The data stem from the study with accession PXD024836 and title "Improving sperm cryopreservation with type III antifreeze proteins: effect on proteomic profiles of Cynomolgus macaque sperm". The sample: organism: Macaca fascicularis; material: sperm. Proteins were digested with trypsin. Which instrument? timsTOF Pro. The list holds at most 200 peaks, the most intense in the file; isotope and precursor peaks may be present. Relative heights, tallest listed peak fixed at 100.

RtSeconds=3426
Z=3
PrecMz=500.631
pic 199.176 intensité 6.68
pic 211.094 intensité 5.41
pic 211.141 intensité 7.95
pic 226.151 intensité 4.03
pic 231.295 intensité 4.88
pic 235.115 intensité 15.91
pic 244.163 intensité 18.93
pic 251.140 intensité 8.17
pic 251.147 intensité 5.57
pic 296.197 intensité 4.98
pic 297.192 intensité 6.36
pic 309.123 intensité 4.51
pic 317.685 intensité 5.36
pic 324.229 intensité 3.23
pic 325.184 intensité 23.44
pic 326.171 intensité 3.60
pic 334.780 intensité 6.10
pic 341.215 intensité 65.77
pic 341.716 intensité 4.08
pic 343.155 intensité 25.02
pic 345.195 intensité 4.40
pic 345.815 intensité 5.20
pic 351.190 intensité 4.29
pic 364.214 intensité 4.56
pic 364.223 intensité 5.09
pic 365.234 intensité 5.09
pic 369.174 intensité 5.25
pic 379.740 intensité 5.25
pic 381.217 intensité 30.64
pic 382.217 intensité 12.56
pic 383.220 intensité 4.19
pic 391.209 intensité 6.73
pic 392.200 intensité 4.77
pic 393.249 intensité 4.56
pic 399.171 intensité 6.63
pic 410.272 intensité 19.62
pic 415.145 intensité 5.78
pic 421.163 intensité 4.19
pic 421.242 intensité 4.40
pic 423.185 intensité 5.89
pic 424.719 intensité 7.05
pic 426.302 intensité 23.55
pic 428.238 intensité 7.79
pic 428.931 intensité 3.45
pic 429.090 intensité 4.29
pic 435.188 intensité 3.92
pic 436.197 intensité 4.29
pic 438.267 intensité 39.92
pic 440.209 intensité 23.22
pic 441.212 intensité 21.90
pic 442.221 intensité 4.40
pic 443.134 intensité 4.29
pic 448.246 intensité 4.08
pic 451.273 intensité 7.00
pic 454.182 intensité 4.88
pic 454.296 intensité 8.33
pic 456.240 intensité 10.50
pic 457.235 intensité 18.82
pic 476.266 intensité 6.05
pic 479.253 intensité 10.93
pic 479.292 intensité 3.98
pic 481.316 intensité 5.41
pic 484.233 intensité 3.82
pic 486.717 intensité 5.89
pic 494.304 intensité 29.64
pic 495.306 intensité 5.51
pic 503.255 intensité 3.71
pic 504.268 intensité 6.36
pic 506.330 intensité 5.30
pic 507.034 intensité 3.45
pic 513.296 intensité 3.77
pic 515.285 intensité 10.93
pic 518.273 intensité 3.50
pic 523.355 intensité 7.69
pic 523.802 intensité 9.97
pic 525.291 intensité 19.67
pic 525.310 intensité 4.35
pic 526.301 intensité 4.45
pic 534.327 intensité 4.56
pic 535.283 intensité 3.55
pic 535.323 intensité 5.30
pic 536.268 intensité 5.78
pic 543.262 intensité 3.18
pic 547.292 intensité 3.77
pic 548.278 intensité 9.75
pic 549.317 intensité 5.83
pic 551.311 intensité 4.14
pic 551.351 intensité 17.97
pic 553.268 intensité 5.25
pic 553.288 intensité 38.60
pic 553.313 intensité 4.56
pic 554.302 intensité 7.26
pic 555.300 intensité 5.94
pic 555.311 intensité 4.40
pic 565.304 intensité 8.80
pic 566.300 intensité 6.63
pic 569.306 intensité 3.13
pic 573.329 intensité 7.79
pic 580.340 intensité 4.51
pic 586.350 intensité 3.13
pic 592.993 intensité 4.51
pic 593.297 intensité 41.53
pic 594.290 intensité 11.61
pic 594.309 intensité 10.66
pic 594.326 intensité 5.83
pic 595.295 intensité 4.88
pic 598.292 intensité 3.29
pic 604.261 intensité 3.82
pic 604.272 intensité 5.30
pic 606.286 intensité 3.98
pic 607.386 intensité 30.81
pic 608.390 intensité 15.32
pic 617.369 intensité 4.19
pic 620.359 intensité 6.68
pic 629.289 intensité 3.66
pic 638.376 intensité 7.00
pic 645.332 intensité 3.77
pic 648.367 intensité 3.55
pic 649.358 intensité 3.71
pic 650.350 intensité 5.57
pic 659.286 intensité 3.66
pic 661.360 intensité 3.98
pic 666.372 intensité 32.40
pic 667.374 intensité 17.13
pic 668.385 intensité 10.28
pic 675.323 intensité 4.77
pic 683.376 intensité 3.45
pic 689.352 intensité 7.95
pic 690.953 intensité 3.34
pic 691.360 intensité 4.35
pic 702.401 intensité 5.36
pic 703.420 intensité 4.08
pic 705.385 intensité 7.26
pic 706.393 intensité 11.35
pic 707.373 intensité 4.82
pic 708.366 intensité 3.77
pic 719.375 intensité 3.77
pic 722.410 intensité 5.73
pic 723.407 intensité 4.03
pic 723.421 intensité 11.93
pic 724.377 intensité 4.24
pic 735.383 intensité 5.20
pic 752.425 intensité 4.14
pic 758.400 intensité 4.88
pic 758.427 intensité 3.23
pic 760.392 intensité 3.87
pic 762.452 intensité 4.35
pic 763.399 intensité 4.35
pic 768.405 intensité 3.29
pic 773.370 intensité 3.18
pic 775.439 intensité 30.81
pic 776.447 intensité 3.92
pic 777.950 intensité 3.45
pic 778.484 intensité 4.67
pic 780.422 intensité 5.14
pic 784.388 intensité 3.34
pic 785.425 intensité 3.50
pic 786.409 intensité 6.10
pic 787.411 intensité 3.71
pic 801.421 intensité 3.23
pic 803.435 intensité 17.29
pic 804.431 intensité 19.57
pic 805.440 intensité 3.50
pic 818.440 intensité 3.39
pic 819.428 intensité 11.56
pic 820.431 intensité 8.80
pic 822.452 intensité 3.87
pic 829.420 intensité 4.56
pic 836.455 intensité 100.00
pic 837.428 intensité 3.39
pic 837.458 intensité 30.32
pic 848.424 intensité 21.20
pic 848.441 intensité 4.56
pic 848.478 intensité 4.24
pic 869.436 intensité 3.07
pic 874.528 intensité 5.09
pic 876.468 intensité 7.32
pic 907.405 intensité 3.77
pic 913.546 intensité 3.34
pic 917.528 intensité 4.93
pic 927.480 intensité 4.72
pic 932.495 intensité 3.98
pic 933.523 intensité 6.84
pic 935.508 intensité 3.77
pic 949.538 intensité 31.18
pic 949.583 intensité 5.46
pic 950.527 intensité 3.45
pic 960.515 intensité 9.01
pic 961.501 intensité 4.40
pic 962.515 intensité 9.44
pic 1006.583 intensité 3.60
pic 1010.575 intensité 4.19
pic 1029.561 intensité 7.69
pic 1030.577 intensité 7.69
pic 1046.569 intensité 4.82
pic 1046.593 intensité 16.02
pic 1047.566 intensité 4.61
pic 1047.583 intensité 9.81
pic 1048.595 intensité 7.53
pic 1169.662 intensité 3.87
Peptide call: LLNIPINDIIHPK
Certainty: 99%
PTMs: none
Chemical formula: C70H118N18O18
Calculated mass: 1498.8871 Da
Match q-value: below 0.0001
Order taken from the database: L1-N3, P12-K13
Matched peaks: 244.163 [y2 +PK] | 381.217 [y3 +H] | 494.304 [y4 +I] | 607.386 [y5 +I] | 722.410 [y6 +D] | 836.455 [y7 +N] | 949.538 [y8 +I] | 1046.593 [y9 +P] | 523.802 [y9^2] | 580.340 [y10^2 +I] | 341.215 [b3 +LLN] | 454.296 [b4 +I] | 551.351 [b5 +P] | 778.484 [b7 +IN] | 1006.583 [b9 +DI] | 226.151 [y2-H2O] | 705.385 [y6-NH3] | 818.440 [y7-H2O] | 819.428 [y7-NH3] | 1029.561 [y9-NH3] | 515.285 [y9-NH3^2] | 534.327 [b5-NH3] | 876.468 [b8-NH3] | 620.359 [b11-NH3^2] | 199.176 [a2] | 426.302 [a4] | 523.355 [a5] | 325.184 [int. NIP] | 343.155 [int. IND] | 438.267 [int. LNIP] | 440.209 [int. PIND] | 456.240 [int. INDI] | 479.253 [int. DIIH] | 666.372 [int. PINDII] | 382.217 [y3 isotope] | 383.220 [y3 2nd isotope] | 495.306 [y4 isotope] | 608.390 [y5 isotope] | 667.374 [int. PINDII isotope] | 820.431 [y7-NH3 isotope] | 837.458 [y7 isotope]